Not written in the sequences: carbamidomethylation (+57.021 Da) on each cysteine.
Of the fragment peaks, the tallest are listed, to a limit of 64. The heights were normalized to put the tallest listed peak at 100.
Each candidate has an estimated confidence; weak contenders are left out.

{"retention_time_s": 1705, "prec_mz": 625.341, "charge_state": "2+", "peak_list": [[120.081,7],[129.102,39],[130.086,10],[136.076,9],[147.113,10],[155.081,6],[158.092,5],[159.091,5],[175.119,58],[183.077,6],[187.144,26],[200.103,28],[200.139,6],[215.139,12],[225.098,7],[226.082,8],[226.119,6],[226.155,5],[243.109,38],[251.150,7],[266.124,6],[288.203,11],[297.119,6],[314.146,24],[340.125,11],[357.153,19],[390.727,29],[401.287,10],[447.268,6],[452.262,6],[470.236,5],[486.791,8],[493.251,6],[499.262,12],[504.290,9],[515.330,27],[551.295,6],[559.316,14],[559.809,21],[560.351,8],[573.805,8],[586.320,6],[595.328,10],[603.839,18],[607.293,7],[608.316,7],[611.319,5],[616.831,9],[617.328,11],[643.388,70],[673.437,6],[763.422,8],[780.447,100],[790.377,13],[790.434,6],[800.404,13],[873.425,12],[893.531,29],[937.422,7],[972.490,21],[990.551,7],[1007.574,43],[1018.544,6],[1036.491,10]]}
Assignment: (+43.01)-AQNLHQNLIR
Est. probability: 0.99
Bonds covered: 8 of 9 | Protein match: Integrin-linked kinase-associated serine/threonine phosphatase 2C (ILKAP, Q9H0C8) | Neutral mass: 1248.667 Da
Matched peaks:
y(6)	780.447
y(5)	643.388
y(1)	175.119
y(8)	1007.574
b(2)	243.109
y(6)++	390.727
y(7)	893.531
y(4)	515.330
y(9)-NH3++	559.809
b(3)	357.153
y(2)	288.203
prec-NH3++ 13C	617.328
b(3)-NH3	340.125
y(3)	401.287
prec-NH3++	616.831
y(8)++	504.290
b(2)-NH3	226.082
y(6)-NH3	763.422
internal LH	251.150
b(5)	607.293
y(8)-NH3	990.551
b(2)-H2O	225.098
y(7)++	447.268
internal HQ	266.124
internal QNLH	493.251
b(4)	470.236
y(1)-NH3	158.092

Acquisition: The specimen is from Homo sapiens. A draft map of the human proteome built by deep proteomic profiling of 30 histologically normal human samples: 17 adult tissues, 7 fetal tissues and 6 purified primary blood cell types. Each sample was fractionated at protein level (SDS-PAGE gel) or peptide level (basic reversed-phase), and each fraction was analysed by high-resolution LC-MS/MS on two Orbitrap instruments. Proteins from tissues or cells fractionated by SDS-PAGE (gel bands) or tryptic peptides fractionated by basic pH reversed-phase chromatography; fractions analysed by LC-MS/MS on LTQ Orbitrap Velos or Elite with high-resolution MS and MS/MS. The sample: clinical group: histologically normal; time: adult; material: natural killer cells; extract: basic reversed-phase peptide fractionation; method: basic reversed-phase fractionation, LTQ Orbitrap Elite; fraction: 11. Frag. method: HCD.